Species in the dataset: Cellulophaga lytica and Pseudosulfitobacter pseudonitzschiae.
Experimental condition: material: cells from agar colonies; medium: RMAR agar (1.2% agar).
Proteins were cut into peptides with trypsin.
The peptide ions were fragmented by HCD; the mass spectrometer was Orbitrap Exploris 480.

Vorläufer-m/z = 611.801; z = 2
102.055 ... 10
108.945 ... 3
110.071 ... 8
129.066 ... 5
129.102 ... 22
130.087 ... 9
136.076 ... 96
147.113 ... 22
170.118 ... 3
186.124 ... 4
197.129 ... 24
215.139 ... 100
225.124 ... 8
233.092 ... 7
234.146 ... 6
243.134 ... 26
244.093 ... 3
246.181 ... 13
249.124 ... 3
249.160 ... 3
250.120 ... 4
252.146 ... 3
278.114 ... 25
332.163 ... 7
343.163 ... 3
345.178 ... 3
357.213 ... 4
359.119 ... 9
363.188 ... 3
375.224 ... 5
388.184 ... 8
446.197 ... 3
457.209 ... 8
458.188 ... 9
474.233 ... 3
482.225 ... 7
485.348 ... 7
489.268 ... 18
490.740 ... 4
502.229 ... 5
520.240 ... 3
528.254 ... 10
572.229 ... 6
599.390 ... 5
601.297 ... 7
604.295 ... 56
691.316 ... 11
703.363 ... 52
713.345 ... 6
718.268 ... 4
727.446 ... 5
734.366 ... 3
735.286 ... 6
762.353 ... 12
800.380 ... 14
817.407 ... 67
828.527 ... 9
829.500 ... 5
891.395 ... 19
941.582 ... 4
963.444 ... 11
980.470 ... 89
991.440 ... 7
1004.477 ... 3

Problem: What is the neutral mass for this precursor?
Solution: 1221.587 Da, found by subtracting 1.00728 from the m/z and multiplying the difference by 2.

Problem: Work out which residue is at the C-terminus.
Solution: K, lysine.

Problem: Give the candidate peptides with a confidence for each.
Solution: {"EIYNVDNEVK": "very high, 99%"}

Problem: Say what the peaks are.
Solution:
102.055,a1
129.102,y1-H2O
130.087,y1-NH3
136.076,immonium Y
147.113,y1
215.139,a2
225.124,b2-H2O
243.134,b2
244.093,int(NE)
246.181,y2
250.120,int(YN-CO)
278.114,int(YN)
343.163,int(NEV)
357.213,y3-H2O
359.119,int(DNE)
375.224,y3
388.184,b3-H2O
458.188,int(VDNE)
482.225,y8-NH3++
489.268,y4
490.740,y8++
502.229,b4-H2O
520.240,b4
601.297,b5-H2O
604.295,y5
703.363,y6
800.380,y7-NH3
817.407,y7
963.444,y8-NH3
980.470,y8
Probable co-eluting peptide: NRQEYAELTQNPLKK [z=3] - y4 485.348, b4 528.254, y5 599.390, b5 691.316, y6 727.446, b6 762.353, b7 891.395, y8 941.582, b8 1004.477